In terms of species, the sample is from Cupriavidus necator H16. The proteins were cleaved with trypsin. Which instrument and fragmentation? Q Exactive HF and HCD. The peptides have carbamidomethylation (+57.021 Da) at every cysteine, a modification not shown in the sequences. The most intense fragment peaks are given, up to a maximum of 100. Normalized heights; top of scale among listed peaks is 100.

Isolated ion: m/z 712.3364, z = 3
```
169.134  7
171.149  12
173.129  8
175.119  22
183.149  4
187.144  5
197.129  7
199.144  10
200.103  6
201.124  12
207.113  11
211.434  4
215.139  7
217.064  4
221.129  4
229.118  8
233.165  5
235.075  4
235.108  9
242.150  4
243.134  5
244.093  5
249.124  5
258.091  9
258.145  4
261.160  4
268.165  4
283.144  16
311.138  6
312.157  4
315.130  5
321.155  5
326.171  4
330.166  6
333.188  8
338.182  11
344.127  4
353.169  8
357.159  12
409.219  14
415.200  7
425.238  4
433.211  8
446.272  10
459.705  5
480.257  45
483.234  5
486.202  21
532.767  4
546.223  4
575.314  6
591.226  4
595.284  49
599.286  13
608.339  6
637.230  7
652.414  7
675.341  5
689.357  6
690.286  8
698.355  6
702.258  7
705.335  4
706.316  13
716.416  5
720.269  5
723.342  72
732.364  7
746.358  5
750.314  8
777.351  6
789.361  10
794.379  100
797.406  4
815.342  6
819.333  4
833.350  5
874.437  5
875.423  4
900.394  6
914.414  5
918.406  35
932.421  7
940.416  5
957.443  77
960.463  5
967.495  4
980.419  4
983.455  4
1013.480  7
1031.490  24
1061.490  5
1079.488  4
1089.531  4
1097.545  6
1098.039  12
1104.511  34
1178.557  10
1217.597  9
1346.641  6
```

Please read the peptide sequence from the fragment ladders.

Neutral precursor mass: 2133.987 Da, from m/z 712.3364 at charge 3+.

y ladder as read from the C-terminus, with water plus a proton (19.018) as the base:
y1 175.119: +156.101 = R
y2 338.182: +163.063 = Y
y3 409.219: +71.037 = A
y4 480.257: +71.038 = A
y5 595.284: +115.027 = D
y6 723.342: +128.058 = Q
y7 794.379: +71.037 = A
y8 957.443: +163.064 = Y
y9 1104.511: +147.068 = F
y10 1217.597: +113.086 = L/I
y11 1346.641: +129.044 = E
What is left from the last y ion to MH+: 788.35 = a stretch that the mass alone does not identify

Reading the b ions from the N-terminus, with a proton (1.007) as the start:
b2 199.144: +198.137 = perhaps V + V
b4 433.211: +234.067 = a gap that may be M(+15.99) + S (this step gives no order)
b? 789.361: +356.150 = a stretch that the mass alone does not identify
b? 918.406: +129.045 = E
b? 1031.490: +113.084 = L/I
b? 1178.557: +147.067 = F

What the steps support is <gap 198.137><gap 234.067><gap 356.150>ELFYAQDAAYR; they leave the rest open. I and L are not distinguished.

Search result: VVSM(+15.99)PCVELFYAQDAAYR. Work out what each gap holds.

198.137 Da is VV, whose residues add up to 198.137.
234.067 Da is SM(+15.99), whose residues add up to 234.067.
356.150 Da is PC(+57.02)V, whose residues add up to 356.152.
Calculated mass 2133.986 Da; observed 2133.987 Da.

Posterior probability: 99%
Identified fragments: y7 = 794.379 | y8 = 957.443 | y6 = 723.342 | y5 = 595.284 | y4 = 480.257 | b8 = 918.406 | y9 = 1104.511 | b9 = 1031.490 | y1 = 175.119 | int(PCVE) = 486.202 | int(FY-CO) = 283.144 | y3 = 409.219 | int(PCVEL) = 599.286 | y6-NH3 = 706.316 | int(PCV) = 357.159 | a2 = 171.149 | int(VE-CO) = 201.124 | y2 = 338.182 | int(YA-CO) = 207.113 | b2 = 199.144 | b7 = 789.361 | b10 = 1178.557 | int(YA) = 235.108 | y10 = 1217.597 | int(PC) = 258.091 | b4 = 433.211 | int(VE) = 229.118 | y6-H2O++ = 353.169 | int(EL-CO) = 215.139 | b9-H2O = 1013.480 | b4-H2O = 415.200 | int(AQ) = 200.103 | b8-H2O = 900.394 | y7-NH3 = 777.351 | y11 = 1346.641 | int(FY) = 311.138 | int(AQD) = 315.130 | y8-NH3 = 940.416 | int(QD) = 244.093 | y2-NH3 = 321.155 | int(PCVELF) = 746.358 | int(EL) = 243.134 | int(LF-CO) = 233.165 | b9-CH4SO = 967.495 | int(SM(+15.99)) = 235.075 | y6-H2O = 705.335 | b3-H2O = 268.165 | int(LF) = 261.160 | int(SM(+15.99)-H2O) = 217.064